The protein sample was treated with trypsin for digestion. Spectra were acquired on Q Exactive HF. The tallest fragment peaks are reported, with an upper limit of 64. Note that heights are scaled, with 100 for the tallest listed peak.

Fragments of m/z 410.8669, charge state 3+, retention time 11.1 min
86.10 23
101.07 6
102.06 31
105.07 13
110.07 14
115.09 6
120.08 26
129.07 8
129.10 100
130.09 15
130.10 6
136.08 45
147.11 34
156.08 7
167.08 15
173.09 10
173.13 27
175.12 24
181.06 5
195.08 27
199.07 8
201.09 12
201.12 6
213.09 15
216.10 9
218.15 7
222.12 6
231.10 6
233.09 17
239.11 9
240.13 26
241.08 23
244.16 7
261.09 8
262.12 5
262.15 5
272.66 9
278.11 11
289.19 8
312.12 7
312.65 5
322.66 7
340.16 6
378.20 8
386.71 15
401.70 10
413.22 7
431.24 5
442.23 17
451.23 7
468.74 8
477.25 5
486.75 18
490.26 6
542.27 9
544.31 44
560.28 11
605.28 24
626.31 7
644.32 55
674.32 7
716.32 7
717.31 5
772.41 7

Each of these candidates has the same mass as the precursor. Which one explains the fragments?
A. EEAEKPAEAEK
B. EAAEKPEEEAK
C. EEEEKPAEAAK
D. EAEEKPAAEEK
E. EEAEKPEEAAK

E, i.e. EEAEKPEEAAK. Per candidate, the matched b and y ions number 7 for A, 5 for B, 4 for C, 7 for D and 9 for E.

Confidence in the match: near certain, 99%
Peak assignments: a1 102.06, y1-H2O 129.10, y1-NH3 130.09, y1 147.11, y2-NH3 201.12, y2 218.15, a2 231.10, b2-H2O 241.08, y3 289.19, b3-H2O 312.12, y6++ 322.66, y7-NH3++ 378.20, y7++ 386.71, y8-H2O++ 442.23, y8++ 451.23, y9++ 486.75, y10-H2O++ 542.27, y6-H2O 626.31, y6 644.32, y7 772.41